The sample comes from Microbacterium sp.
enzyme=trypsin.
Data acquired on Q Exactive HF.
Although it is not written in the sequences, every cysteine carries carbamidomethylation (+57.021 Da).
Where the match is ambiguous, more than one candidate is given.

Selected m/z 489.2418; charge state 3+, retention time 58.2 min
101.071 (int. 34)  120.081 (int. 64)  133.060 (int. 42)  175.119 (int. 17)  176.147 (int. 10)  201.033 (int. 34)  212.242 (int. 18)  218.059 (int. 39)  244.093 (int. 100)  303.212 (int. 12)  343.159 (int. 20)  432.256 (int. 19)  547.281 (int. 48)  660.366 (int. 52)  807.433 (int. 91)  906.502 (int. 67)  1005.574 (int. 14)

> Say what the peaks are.
y1 +R at 175.12 | y2 +K at 303.21 | y3 +E at 432.26 | y4 +D at 547.28 | y5 +L at 660.37 | y6 +F at 807.43 | y7 +V at 906.50 | y8 +V at 1005.57 | b2 +GC at 218.06 | int DQ at 244.09 | int DQV at 343.16 | Imm-Q at 101.07 | Imm-F at 120.08

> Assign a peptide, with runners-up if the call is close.
GCDQVVFLDEKR, confident, 99%

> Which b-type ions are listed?
b2.

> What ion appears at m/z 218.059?
The ion b2 gives the peak at m/z 218.059; it corresponds to the first 2 residues (GC), charge 1+.

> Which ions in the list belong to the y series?
y1, y2, y3, y4, y5, y6, y7 and y8.